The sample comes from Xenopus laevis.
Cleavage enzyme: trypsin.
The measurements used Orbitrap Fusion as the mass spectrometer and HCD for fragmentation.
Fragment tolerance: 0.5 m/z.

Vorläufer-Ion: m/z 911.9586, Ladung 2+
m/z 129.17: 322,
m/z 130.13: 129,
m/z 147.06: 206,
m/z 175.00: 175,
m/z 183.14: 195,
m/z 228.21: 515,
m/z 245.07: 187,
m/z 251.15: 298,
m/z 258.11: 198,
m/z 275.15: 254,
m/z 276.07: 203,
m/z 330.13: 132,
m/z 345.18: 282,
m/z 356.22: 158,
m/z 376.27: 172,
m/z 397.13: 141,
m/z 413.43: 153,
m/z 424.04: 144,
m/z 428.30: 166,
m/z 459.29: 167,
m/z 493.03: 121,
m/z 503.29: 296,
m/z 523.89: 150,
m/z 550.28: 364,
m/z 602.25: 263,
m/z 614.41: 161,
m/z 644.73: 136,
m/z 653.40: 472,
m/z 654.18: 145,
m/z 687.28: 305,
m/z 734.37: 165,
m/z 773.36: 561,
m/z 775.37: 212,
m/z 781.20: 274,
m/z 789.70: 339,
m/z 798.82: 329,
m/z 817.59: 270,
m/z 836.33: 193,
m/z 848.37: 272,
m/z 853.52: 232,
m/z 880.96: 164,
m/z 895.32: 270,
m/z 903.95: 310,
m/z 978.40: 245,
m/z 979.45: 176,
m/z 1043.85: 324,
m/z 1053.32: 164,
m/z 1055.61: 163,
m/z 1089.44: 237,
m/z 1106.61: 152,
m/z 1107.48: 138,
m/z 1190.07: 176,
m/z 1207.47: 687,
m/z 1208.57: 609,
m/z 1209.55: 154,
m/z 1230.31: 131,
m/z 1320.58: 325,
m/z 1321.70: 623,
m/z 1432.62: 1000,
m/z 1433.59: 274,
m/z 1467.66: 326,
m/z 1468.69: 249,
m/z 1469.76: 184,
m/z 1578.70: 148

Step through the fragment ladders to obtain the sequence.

The precursor ion (m/z 911.9586, charge 2+) has a neutral mass of 1821.903 Da.

Stepping through the y ions from the C-terminus, beginning from water plus a proton (19.018):
y1 147.06: +128.04 = K/Q
y2 275.15: +128.09 = K/Q
y3 376.27: +101.12 = T
y5 550.28: +174.01 = a gap (could be A + C, or S + S, in either order)
y6 687.28: +137.00 = H
y8 978.40: +291.12 = a gap (could be K/Q + Y, in either order)
y9 1106.61: +128.21 = K/Q
y10 1207.47: +100.86 = T
y11 1320.58: +113.11 = L/I
y12 1467.66: +147.08 = F
Last y ion to MH+: 355.25 = a stretch of undetermined residues

Reading the b ions from the N-terminus, with a proton (1.007) as the start:
b 228.21: +227.20 = a gap (could be A + R, or K/Q + V, or L/I + N, in either order)
b 356.22: +128.01 = K/Q
b 503.29: +147.07 = F

What the steps support is <gap 227.20>(K/Q)FLT(K/Q)<gap 291.12>H<gap 174.01>T(K/Q)(K/Q); they leave the rest open. Any L could be I.

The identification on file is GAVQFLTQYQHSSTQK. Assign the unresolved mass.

GAV accounts for the 227.20 gap (calc. 227.127).
YQ accounts for the 291.12 gap (calc. 291.122).
SS accounts for the 174.01 gap (calc. 174.064).
Its calculated mass is 1821.901 Da, and the precursor gives 1821.903.

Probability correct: 0.99
Ions assigned: 147.06 y1 | 275.15 y2 | 376.27 y3 | 550.28 y5 | 687.28 y6 | 978.40 y8 | 1106.61 y9 | 1207.47 y10 | 1320.58 y11 | 1467.66 y12 | 734.37 y12++ | 798.82 y13++ | 228.21 b3 | 356.22 b4 | 503.29 b5 | 258.11 y2-NH3 | 1089.44 y9-NH3 | 1578.70 y13-NH3 | 129.17 b2 or y1-H2O | 979.45 y8 isotope | 1208.57 y10 isotope | 1468.69 y12 isotope